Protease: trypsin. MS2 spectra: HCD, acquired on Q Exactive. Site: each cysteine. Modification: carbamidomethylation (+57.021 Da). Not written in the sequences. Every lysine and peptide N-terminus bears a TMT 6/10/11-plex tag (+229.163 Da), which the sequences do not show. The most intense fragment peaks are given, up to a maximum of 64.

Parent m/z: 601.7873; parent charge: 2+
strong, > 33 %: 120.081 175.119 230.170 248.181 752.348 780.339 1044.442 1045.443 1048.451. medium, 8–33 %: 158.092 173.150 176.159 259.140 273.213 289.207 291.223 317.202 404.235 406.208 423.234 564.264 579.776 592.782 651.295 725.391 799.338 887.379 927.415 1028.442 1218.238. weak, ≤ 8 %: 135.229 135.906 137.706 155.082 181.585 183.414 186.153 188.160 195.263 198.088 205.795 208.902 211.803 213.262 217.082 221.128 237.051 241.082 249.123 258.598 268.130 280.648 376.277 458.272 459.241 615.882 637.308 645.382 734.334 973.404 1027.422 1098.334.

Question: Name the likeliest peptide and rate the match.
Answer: SSCSEFTR, probability 99%

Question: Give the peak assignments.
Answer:
175.119  y1+
423.234  y3+
799.338  y6+
317.202  b1+
404.235  b2+
564.264  b3+
651.295  b4+
780.339  b5+
927.415  b6+
158.092  y1-NH3+
259.140  y2-NH3+
406.208  y3-NH3+
268.130  y4-NH3++
289.207  a1+
752.348  a5+
592.782  parent-H2O++
217.082  internal SE
221.128  internal FT-CO
249.123  internal FT
120.081  immonium F
230.170  tag ion

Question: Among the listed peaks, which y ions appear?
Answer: y1, y3 and y6.

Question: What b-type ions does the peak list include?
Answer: b1, b2, b3, b4, b5 and b6.

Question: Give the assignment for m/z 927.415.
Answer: The peak at m/z 927.415 is the ion b6+, which here means the first 6 residues (SSCSEF), charge 1+.